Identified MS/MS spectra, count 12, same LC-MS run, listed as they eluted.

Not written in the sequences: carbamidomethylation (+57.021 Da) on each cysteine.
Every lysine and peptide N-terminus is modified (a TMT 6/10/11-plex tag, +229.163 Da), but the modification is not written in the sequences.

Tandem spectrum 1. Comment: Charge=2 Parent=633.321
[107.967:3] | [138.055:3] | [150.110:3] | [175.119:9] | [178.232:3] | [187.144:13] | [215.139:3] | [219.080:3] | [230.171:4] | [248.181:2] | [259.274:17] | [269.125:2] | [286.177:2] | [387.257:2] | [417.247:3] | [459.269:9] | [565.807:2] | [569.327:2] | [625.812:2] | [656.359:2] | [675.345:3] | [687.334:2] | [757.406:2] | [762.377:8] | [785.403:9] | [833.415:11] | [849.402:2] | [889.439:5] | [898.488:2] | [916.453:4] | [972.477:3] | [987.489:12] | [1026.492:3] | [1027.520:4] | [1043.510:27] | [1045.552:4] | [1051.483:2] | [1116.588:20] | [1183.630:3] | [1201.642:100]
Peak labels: 175.119 is y(1) +R, 417.247 is y(3) +LE, 889.439 is y(7), 849.402 is b(5), 569.327 is b(3)-CH4SO, 656.359 is b(4)-CH4SO, 785.403 is b(5)-CH4SO, 898.488 is b(6)-CH4SO, 1027.520 is b(7)-CH4SO, 230.171 is tag ion
Best hit: M[+15.9949]QQSELER
Estimated confidence: strong

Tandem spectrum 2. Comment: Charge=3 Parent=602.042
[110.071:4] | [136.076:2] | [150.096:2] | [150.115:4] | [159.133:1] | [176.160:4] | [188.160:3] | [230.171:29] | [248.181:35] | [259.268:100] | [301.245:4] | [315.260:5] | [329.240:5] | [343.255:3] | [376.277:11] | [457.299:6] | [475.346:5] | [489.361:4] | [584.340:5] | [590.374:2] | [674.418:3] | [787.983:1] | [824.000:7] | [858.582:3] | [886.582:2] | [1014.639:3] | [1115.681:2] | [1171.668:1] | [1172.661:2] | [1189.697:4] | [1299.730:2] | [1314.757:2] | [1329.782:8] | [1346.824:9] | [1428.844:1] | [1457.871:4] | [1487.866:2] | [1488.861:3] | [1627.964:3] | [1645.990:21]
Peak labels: 376.277 is y(1) +K, 475.346 is y(2) +V, 590.374 is y(3) +D, 343.255 is b(1) +I, 886.582 is b(4) +KGE, 1014.639 is b(5) +Q, 1115.681 is b(6) +T, 1329.782 is b(8) +VD, 1428.844 is b(9) +V, 315.260 is a(1), 858.582 is a(4), 230.171 is tag ion
Best hit: IKGEQTVDVK
Estimated confidence: strong

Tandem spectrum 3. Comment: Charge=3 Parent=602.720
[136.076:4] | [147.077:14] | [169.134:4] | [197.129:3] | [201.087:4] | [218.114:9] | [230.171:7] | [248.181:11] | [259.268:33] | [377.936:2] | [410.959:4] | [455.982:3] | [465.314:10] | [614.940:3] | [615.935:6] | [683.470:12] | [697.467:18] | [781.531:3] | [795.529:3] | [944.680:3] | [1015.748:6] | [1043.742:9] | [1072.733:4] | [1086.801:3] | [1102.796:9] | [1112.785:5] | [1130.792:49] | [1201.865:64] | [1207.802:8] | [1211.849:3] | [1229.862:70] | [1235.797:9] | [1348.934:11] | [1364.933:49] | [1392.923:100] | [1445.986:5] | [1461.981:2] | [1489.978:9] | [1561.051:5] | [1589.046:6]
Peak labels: 147.077 is y(1) +Q, 218.114 is y(2) +A, 944.680 is b(2) +KK, 1130.792 is b(4) +VS, 1229.862 is b(5) +V, 1392.923 is b(6) +Y, 1489.978 is b(7) +P, 1589.046 is b(8) +V, 201.087 is y(2)-NH3, 1112.785 is b(4)-H2O, 1211.849 is b(5)-H2O, 1102.796 is a(4), 1201.865 is a(5), 1364.933 is a(6), 1461.981 is a(7), 1561.051 is a(8), 169.134 is PV-CO internal, 197.129 is PV internal, 136.076 is Imm-Y, 230.171 is tag ion
Best hit: KKVSVYPVAQ
Estimated confidence: very strong

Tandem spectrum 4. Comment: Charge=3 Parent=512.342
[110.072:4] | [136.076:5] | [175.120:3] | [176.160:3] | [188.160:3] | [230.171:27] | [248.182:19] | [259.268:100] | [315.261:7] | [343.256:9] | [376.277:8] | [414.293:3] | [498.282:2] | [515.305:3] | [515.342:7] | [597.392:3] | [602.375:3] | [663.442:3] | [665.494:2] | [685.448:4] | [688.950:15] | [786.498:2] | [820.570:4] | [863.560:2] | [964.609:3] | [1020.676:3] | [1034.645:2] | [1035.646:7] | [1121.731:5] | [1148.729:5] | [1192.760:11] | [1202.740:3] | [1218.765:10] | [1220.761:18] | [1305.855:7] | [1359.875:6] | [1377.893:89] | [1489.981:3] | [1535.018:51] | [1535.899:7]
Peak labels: 376.277 is y(1) +K, 820.570 is y(3) +SK, 1020.676 is y(5) +SL, 1121.731 is y(6) +T, 1192.760 is y(7) +A, 343.256 is b(1) +L, 414.293 is b(2) +A, 515.342 is b(3) +T, 602.375 is b(4) +S, 315.261 is a(1), 1535.018 is p, 230.171 is tag ion
Best hit: LATSLSKK
Estimated confidence: strong

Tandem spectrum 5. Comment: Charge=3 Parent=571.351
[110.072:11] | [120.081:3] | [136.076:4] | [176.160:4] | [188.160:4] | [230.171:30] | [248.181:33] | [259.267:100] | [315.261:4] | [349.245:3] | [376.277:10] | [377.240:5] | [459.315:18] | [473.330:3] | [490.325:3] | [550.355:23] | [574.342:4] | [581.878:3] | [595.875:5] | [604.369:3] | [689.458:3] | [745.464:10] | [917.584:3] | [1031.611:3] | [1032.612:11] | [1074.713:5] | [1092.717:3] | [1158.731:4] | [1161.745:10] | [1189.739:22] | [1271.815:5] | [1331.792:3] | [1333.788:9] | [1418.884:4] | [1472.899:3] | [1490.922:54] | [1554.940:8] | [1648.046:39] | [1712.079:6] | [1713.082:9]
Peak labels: 376.277 is y(1) +K, 377.240 is b(1) +F, 490.325 is b(2) +L, 604.369 is b(4) +GG, 1074.713 is b(6) +IK, 1189.739 is b(7) +D, 459.315 is y(2)-CH4SO, 574.342 is y(3)-CH4SO, 1158.731 is y(7)-CH4SO, 1271.815 is y(8)-CH4SO, 349.245 is a(1), 1161.745 is a(7), 120.081 is Imm-F, 230.171 is tag ion
Best hit: FLGGIKDM[+15.9949]K
Estimated confidence: strong

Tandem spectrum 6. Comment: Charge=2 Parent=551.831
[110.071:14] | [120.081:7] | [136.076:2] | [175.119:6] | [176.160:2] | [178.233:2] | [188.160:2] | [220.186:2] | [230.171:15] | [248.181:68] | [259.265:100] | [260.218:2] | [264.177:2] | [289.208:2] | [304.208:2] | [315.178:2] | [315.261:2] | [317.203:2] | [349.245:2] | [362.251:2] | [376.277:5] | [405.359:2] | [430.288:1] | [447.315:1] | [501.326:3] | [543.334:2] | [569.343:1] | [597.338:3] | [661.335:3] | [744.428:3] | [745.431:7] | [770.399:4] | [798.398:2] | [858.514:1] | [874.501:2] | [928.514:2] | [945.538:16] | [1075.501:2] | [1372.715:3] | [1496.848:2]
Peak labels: 175.119 is y(1) +R, 317.203 is b(1) +S, 430.288 is b(2) +I, 501.326 is b(3) +A, 744.428 is b(5) +WG, 289.208 is a(1), 230.171 is tag ion
Best hit: SIAWGIAR
Estimated confidence: strong

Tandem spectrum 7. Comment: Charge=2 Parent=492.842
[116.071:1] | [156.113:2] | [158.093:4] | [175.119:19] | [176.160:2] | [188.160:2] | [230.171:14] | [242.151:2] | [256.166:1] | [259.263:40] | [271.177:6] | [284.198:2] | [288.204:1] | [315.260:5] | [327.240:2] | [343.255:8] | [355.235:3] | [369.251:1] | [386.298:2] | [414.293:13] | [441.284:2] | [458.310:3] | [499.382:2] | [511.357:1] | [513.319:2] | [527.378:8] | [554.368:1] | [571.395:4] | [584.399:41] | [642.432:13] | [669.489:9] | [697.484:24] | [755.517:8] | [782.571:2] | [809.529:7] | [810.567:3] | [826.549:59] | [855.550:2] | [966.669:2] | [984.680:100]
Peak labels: 175.119 is y(1) +R, 288.204 is y(2) +L, 458.310 is y(4) +GL, 571.395 is y(5) +I, 642.432 is y(6) +A, 343.255 is b(1) +L, 414.293 is b(2) +A, 527.378 is b(3) +I, 584.399 is b(4) +G, 697.484 is b(5) +L, 810.567 is b(6) +L, 158.093 is y(1)-NH3, 271.177 is y(2)-NH3, 441.284 is y(4)-NH3, 554.368 is y(5)-NH3, 315.260 is a(1), 386.298 is a(2), 499.382 is a(3), 669.489 is a(5), 782.571 is a(6), 984.680 is p, 242.151 is AIG internal, 284.198 is IGL internal, 355.235 is AIGL internal, 230.171 is tag ion
Best hit: LAIGLLR
Estimated confidence: very strong

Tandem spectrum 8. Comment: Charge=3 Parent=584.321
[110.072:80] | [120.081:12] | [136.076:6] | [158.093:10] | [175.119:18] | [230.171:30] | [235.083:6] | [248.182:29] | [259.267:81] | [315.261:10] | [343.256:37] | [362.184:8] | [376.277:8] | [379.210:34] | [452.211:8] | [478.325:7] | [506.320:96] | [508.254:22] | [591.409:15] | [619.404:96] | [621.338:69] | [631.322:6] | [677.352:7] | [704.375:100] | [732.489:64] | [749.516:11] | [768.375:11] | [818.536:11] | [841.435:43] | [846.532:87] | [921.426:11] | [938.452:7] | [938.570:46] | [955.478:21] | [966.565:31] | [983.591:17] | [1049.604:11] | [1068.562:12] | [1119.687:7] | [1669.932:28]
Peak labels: 175.119 is y(1) +R, 379.210 is y(3) +GF, 508.254 is y(4) +E, 621.338 is y(5) +L, 768.375 is y(6) +M[+15.9949], 343.256 is b(1) +L, 506.320 is b(2) +Y, 619.404 is b(3) +I, 732.489 is b(4) +L, 846.532 is b(5) +N, 983.591 is b(6) +H, 158.093 is y(1)-NH3, 362.184 is y(3)-NH3, 704.375 is y(6)-CH4SO, 841.435 is y(7)-CH4SO, 955.478 is y(8)-CH4SO, 1068.562 is y(9)-CH4SO, 966.565 is b(6)-NH3, 315.261 is a(1), 478.325 is a(2), 591.409 is a(3), 818.536 is a(5), 110.072 is Imm-H, 120.081 is Imm-F, 136.076 is Imm-Y, 230.171 is tag ion
Best hit: LYILNHM[+15.9949]LEGFR
Estimated confidence: very strong

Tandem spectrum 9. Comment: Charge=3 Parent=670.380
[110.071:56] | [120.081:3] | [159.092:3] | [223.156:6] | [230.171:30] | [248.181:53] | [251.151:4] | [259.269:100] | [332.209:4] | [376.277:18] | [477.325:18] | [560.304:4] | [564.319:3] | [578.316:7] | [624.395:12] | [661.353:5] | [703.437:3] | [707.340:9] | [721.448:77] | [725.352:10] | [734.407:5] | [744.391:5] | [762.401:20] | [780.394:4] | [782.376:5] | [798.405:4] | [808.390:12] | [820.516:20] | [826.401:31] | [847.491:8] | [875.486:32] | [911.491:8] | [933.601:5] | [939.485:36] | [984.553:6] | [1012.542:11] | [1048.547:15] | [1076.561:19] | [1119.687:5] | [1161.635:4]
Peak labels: 376.277 is y(1) +K, 477.325 is y(2) +T, 624.395 is y(3) +F, 721.448 is y(4) +P, 820.516 is y(5) +V, 933.601 is y(6) +I, 578.316 is b(4), 725.352 is b(5) +M[+15.9949], 826.401 is b(6) +T, 939.485 is b(7) +L, 703.437 is y(4)-H2O, 560.304 is b(4)-H2O, 661.353 is b(5)-CH4SO, 707.340 is b(5)-H2O, 762.401 is b(6)-CH4SO, 808.390 is b(6)-H2O, 875.486 is b(7)-CH4SO, 1012.542 is b(8)-CH4SO, 798.405 is a(6), 911.491 is a(7), 223.156 is LH-CO internal, 251.151 is LH internal, 110.071 is Imm-H, 120.081 is Imm-F, 230.171 is tag ion
Best hit: FGGSM[+15.9949]TLHIVPFTK
Estimated confidence: very strong

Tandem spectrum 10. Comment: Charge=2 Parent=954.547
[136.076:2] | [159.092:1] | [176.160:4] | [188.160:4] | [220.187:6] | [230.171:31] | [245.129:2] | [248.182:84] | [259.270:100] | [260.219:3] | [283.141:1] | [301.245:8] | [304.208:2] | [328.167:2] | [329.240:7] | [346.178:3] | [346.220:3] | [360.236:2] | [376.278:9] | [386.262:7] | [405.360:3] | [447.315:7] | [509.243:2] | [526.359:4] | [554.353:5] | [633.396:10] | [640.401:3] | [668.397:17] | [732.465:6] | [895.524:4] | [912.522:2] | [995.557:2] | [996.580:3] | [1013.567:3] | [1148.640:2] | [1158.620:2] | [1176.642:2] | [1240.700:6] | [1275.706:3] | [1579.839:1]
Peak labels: 376.278 is y(1) +K, 447.315 is y(2) +A, 633.396 is y(3) +W, 732.465 is y(4) +V, 895.524 is y(5) +Y, 996.580 is y(6) +T, 1240.700 is y(8) +PF, 329.240 is b(1) +V, 386.262 is b(2) +G, 554.353 is b(4) +PA, 668.397 is b(5) +N, 912.522 is b(7) +PF, 1013.567 is b(8) +T, 1176.642 is b(9) +Y, 1275.706 is b(10) +V, 995.557 is b(8)-H2O, 1158.620 is b(9)-H2O, 301.245 is a(1), 526.359 is a(4), 640.401 is a(5), 1148.640 is a(9), 283.141 is PAN internal, 328.167 is PFT-H2O internal, 346.178 is PFT internal, 509.243 is PFTY internal, 136.076 is Imm-Y, 159.092 is Imm-W, 230.171 is tag ion
Best hit: VGPANPFTYVWAK
Estimated confidence: very strong

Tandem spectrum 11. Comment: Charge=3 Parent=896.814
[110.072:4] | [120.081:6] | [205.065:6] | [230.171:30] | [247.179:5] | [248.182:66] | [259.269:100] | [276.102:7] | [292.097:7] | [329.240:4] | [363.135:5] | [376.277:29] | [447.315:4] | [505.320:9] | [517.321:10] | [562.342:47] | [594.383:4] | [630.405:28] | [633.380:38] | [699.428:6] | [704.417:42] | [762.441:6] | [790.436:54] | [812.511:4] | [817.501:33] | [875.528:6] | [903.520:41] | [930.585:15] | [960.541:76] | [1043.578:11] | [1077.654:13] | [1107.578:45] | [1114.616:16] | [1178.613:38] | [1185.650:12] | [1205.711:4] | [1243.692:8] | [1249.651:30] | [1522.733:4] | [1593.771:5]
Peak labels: 376.277 is y(1) +K, 505.320 is y(2) +E, 562.342 is y(3) +G, 633.380 is y(4) +A, 704.417 is y(5) +A, 817.501 is y(6) +L, 930.585 is y(7) +L, 1077.654 is y(8) +F, 1205.711 is y(10) +GA, 329.240 is b(1) +V, 517.321 is b(3) +ST, 630.405 is b(4) +I, 790.436 is b(5) +C, 903.520 is b(6) +I, 960.541 is b(7) +G, 1107.578 is b(8) +M[+15.9949], 1178.613 is b(9) +A, 1249.651 is b(10) +A, 1043.578 is b(8)-CH4SO, 1114.616 is b(9)-CH4SO, 1185.650 is b(10)-CH4SO, 1522.733 is b(13)-H2O, 1593.771 is b(14)-H2O, 762.441 is a(5), 875.528 is a(6), 205.065 is GM[+15.9949] internal, 276.102 is GM[+15.9949]A internal, 292.097 is SM[+15.9949]G internal, 363.135 is ASM[+15.9949]G internal, 120.081 is Imm-F, 230.171 is tag ion
Best hit: VSTICIGM[+15.9949]AASM[+15.9949]GAFLLAAGEK
Estimated confidence: very strong

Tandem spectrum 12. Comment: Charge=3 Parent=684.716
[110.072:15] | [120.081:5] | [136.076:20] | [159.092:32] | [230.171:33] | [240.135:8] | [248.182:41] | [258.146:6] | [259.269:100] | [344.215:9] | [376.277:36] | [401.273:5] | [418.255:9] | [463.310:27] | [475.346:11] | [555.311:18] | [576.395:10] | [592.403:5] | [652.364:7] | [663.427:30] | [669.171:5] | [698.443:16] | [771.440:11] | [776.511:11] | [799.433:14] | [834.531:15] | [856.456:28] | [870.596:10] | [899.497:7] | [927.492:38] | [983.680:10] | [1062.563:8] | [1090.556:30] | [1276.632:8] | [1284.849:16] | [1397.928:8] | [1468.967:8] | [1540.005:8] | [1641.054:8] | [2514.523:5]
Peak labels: 376.277 is y(1) +K, 463.310 is y(2) +S, 576.395 is y(3) +L, 663.427 is y(4) +S, 776.511 is y(5) +L, 344.215 is b(1) +N, 555.311 is b(4) +PGG, 652.364 is b(5) +P, 799.433 is b(6) +F, 856.456 is b(7) +G, 927.492 is b(8) +A, 1090.556 is b(9) +Y, 1276.632 is b(10) +W, 771.440 is a(6), 899.497 is a(8), 1062.563 is a(9), 120.081 is Imm-F, 136.076 is Imm-Y, 159.092 is Imm-W, 230.171 is tag ion
Best hit: NPGGPFGAYWLSLSK
Estimated confidence: very strong

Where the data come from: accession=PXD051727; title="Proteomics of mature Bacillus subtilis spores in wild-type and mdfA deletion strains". The sample derives from Bacillus subtilis PY79. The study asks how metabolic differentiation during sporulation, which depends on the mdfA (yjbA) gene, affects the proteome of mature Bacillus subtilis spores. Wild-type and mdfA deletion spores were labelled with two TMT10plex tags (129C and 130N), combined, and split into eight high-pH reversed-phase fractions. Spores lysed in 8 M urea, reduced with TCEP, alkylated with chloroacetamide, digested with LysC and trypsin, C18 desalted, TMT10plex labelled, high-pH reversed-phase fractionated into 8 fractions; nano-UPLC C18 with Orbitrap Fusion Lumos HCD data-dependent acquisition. Sample conditions: strain: PY79; material: mature spores; extract: high pH reversed-phase peptide fraction; fraction: 8. The enzyme used for digestion was trypsin.